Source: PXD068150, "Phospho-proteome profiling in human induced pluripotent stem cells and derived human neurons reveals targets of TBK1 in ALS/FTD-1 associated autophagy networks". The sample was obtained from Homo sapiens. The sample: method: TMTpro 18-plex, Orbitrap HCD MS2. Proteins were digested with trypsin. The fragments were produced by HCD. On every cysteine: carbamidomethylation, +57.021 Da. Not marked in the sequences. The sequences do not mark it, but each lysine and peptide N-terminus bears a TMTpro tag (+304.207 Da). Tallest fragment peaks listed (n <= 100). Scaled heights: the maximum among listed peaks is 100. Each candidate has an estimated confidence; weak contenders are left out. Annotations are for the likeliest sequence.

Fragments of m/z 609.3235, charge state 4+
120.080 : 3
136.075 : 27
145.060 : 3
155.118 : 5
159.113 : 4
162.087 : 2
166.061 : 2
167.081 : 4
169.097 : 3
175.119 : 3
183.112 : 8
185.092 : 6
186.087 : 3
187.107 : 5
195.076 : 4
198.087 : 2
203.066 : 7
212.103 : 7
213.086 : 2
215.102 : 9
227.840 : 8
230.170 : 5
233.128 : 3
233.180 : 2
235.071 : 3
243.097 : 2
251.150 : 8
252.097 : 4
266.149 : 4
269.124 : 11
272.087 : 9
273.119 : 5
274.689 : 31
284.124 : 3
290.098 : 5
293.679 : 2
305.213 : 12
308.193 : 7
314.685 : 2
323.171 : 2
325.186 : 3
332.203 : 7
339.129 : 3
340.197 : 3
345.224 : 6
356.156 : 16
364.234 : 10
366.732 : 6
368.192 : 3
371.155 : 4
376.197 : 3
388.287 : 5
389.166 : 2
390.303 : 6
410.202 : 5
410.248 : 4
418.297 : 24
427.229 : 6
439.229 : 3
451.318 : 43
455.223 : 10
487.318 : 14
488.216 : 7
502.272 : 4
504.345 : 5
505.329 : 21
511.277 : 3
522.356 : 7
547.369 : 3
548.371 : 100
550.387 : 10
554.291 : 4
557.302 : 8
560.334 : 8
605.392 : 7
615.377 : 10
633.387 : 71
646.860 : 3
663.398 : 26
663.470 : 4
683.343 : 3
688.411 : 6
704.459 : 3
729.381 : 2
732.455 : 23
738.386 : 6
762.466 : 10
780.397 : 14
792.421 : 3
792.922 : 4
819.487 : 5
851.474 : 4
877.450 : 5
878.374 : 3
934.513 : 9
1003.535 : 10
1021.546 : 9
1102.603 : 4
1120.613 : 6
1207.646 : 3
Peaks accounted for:
145.060,internal-SG
159.113,internal-VS-CO
169.097,internal-VS-H2O
185.092,internal-DP-CO
186.087,internal-GQ
187.107,internal-VS
203.066,internal-SD
213.086,internal-DP
215.102,internal-VD
272.087,internal-SDS-H2O
273.119,internal-SGQ
274.689,y2++
290.098,internal-SDS
305.213,tag ion
332.203,y3++
389.166,internal-VSDS
390.303,a1
418.297,b1
451.318,y1
487.318,b2-H2O
505.329,b2
548.371,y2
605.392,a3
615.377,b3-H2O
633.387,b3
663.398,y3
704.459,a4
732.455,b4
762.466,y4
819.487,b5
934.513,b6
1003.535,b7-H2O
1021.546,b7
1102.603,b8-H2O
1120.613,b8
1207.646,b9
Putative peptide: LSQVSDSVSGQT(+79.97)VVDPK
Est. probability: 0.70
Alternatives: LSQVSDSVS(+79.97)GQTVVDPK, probability 0.30
Protein: Pre-mRNA-processing factor 6 (PRPF6, O94906)